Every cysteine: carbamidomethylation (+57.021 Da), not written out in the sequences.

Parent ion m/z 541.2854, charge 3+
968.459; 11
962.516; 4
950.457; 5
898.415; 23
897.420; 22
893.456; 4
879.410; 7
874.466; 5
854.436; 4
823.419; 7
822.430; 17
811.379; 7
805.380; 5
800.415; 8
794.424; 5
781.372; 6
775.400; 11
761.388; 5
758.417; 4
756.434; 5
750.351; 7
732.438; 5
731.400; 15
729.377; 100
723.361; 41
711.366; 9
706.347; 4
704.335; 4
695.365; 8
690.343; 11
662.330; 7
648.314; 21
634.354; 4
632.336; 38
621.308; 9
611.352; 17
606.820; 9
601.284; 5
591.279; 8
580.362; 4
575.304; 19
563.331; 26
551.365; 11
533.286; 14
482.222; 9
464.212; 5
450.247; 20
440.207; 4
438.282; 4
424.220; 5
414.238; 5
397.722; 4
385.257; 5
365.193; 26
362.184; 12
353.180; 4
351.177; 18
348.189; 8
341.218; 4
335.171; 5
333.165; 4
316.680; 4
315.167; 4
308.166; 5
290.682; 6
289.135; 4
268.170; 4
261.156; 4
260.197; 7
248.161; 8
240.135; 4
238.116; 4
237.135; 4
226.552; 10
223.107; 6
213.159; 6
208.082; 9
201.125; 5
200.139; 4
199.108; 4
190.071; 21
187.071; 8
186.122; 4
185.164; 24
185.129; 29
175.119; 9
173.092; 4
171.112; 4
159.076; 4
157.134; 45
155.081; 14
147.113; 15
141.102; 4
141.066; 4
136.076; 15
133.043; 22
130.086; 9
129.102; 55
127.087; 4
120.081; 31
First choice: NVHVLCVAPGPTETK [0.99]
Modifications: only the fixed ones
Elemental formula: C70H116N20O22S
Theoretical neutral mass: 1620.8294 Da
Cleavages seen: 9 of 14
Protein: Short-chain dehydrogenase (Ferpe_0626, H9UB62)
Protein positions: 178-192
Observed mass: 1620.834 Da
Residues the ladder does not order: N1-H3, P9-G10, P11-E13
Assignments: y1 147.11, y2 248.16, y5 575.30, y7 729.38, y7++ 365.19, y8 800.42, b3 351.18, b4 450.25, b5 563.33, b6 723.36, b6++ 362.18, b7 822.43, y1-H2O 129.10, y1-NH3 130.09, y7-H2O 711.37, b3-H2O 333.17, b6-H2O++ 353.18, a2 186.12, a6 695.37, internal PGPTE 482.22, immonium C(cam) 133.04

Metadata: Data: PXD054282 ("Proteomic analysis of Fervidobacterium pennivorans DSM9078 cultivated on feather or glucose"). Sample origin: Fervidobacterium pennivorans DSM 9078. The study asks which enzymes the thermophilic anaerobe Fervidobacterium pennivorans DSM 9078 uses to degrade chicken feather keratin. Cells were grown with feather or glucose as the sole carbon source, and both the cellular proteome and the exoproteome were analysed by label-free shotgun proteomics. Experimental condition: strain: DSM 9078; genome: CP003260. Protein digestion was performed with trypsin. The experiment used Orbitrap Exploris 480 as its mass spectrometer.